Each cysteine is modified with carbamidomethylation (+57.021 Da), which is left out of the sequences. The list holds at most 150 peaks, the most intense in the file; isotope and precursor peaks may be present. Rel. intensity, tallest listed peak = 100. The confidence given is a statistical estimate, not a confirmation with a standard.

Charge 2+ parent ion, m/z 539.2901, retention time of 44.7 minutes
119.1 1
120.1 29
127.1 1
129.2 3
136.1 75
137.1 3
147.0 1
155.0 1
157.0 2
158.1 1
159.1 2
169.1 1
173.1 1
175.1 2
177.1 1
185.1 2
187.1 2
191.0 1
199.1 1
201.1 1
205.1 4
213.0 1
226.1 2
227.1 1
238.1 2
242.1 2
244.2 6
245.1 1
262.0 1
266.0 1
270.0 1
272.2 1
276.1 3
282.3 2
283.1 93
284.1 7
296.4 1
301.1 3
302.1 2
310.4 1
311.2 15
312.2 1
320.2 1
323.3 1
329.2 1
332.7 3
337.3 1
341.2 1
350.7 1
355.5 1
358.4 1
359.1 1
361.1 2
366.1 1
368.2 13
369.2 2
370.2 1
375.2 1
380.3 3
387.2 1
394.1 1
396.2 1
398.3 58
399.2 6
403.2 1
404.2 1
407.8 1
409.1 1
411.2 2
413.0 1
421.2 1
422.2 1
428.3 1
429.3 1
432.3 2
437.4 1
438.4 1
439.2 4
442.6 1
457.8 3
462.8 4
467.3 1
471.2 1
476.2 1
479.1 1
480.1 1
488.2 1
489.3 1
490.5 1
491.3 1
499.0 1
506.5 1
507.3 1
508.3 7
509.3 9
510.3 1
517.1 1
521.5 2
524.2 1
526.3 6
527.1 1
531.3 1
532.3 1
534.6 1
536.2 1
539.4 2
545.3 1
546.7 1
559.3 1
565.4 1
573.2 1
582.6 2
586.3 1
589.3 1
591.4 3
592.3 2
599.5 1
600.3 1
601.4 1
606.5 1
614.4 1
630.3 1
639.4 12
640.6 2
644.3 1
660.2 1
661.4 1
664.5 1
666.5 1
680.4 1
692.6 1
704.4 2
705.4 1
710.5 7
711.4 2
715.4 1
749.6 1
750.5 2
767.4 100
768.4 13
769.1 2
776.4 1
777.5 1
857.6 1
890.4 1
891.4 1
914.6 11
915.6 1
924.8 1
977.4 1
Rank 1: YFGAIQPGPK
Est. probability: 0.99
Modified residues: none
Mass error: +0.2 ppm
Intensity explained: 65%
Precursor neutral mass: 1076.566 Da
Residues whose order the peaks leave open: P9-K10
Interpreted peaks: 244.2 y2 +PK, 301.1 y3 +G, 398.3 y4 +P, 526.3 y5 +Q, 639.4 y6 +I, 710.5 y7 +A, 767.4 y8 +G, 914.6 y9 +F, 457.8 y9^2+, 311.2 b2 +YF, 368.2 b3 +G, 439.2 b4 +A, 129.2 y1-H2O, 226.1 y2-H2O, 380.3 y4-H2O, 508.3 y5-H2O, 509.3 y5-NH3, 283.1 a2, 411.2 a4, 120.1 imm F, 369.2 b3 isotope, 399.2 y4 isotope, 510.3 y5-NH3 isotope, 527.1 y5 isotope, 640.6 y6 isotope, 711.4 y7 isotope, 768.4 y8 isotope, 915.6 y9 isotope

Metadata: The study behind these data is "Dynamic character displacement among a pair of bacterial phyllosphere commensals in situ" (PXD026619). The study covers Rhizobium sp. Leaf68 and Sphingomonas sp. Leaf257. Peptides were produced with trypsin as the protease. For these measurements the instrument was Orbitrap Fusion and fragmentation was done by HCD. Fragment tolerance: 0.5 m/z.